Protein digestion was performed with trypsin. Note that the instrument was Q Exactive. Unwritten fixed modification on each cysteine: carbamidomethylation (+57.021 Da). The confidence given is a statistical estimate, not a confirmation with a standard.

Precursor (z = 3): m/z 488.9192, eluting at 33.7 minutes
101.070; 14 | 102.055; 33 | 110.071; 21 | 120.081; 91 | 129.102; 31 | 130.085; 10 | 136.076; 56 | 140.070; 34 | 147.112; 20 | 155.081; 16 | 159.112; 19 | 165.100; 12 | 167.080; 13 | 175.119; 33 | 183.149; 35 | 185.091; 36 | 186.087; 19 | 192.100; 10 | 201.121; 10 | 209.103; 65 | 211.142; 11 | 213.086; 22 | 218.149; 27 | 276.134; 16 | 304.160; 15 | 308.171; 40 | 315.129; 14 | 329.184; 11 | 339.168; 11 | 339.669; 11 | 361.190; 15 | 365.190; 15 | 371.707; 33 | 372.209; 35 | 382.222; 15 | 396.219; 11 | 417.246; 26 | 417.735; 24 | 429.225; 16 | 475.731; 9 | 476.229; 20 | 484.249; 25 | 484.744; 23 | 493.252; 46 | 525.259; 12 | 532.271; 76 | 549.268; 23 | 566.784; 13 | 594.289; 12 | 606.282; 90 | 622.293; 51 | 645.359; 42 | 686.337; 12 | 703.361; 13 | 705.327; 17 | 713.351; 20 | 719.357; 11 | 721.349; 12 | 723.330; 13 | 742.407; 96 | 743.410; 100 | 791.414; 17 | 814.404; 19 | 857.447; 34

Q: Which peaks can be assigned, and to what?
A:
  147.112 y1
  218.149 y2
  532.271 y5
  645.359 y6
  742.407 y7
  371.707 y7++
  209.103 b2
  308.171 b3
  365.190 b4
  493.252 b5
  622.293 b6
  129.102 y1-H2O
  130.085 y1-NH3
  201.121 y2-NH3
  329.184 y3-H2O
  705.327 b7-H2O
  315.129 internal GQE
  101.070 immonium Q
  102.055 immonium E
  110.071 immonium H

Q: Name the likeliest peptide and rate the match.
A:
1. AHVGQETPLGQEAK (confidence 99%)